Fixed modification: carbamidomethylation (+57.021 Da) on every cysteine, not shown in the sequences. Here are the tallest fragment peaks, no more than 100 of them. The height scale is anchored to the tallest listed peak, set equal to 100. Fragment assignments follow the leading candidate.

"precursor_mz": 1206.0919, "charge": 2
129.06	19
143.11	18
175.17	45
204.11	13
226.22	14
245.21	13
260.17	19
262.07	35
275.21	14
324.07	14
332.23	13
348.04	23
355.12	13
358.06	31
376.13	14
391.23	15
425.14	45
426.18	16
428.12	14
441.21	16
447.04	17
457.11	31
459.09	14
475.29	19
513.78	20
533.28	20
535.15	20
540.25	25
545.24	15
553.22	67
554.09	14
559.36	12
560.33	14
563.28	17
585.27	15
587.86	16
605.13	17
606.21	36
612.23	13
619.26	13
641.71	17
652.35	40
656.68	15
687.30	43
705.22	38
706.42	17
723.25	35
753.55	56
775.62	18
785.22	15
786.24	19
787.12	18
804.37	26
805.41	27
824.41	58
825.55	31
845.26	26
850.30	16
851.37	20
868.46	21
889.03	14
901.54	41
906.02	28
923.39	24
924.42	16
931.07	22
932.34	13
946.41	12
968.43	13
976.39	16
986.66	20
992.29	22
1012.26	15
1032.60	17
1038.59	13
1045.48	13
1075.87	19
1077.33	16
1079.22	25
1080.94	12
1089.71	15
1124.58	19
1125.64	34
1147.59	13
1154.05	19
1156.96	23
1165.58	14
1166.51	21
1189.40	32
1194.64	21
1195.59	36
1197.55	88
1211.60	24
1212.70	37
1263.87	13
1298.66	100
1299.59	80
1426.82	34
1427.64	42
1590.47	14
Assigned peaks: y1 +R (175.17) | y2 +S (262.07) | y3 +Y (425.14) | y4 +K (553.22) | y5 +V (652.35) | y6 +T (753.55) | y7 +A (824.41) | y8 +V (923.39) | y10 +SN (1124.58) | y11 +S (1211.60) | y11++ (606.21) | y12 +S (1298.66) | y13 +Q (1426.82) | b2 +VC (260.17) | b5 +GGT (475.29) | b7 +TF (723.25) | b5-H2O (457.11) | b7-H2O (705.22) | b8-H2O (804.37) | y3 isotope (426.18) | y4 isotope (554.09) | y7 isotope (825.55) | y8 isotope (924.42) | y12 isotope (1299.59)
Candidate sequences:
1. VCGGTTFVYQSSSNVATVKYSR	almost certain, 99%
PTMs: only the fixed ones | Molecular formula: C104H163N29O35S | Calculated mass: 2410.1587 Da | Mass error: +4.4 ppm | Share of listed intensity explained: 37%

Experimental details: The analysed material came from Sus scrofa domesticus. Sample conditions: strain: Duroc; material: seminal plasma extracellular vesicles; method: nano-LC C18, Orbitrap Fusion Lumos, positive mode, data-dependent acquisition. Proteins were cut into peptides with trypsin. Tandem mass spectra were obtained by HCD. Fragments were measured at unit resolution, so match them within 0.5 m/z.